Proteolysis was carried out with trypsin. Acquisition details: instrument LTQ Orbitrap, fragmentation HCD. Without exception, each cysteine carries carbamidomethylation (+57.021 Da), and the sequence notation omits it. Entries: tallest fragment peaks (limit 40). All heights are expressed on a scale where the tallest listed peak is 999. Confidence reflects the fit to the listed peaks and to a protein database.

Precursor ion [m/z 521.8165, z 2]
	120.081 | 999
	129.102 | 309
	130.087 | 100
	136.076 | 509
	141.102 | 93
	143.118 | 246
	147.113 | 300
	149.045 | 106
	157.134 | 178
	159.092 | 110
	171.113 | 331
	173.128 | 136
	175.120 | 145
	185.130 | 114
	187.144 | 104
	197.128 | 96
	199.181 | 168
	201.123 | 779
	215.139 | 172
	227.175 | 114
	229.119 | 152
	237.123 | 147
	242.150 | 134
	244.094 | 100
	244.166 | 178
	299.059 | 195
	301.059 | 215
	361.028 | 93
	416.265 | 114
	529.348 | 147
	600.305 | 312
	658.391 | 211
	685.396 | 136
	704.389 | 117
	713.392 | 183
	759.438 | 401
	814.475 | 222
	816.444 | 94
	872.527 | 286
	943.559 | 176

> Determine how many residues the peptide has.
10 residues long.

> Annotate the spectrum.
143.118 a2
171.113 b2
175.120 y1
242.150 int. ALG
416.265 y4
529.348 y5
658.391 y6
759.438 y7
872.527 y8
943.559 y9

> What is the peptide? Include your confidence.
VALTELALGR
Estimated probability: 99%

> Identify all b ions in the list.
b2.

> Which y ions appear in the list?
y1, y4, y5, y6, y7, y8 and y9.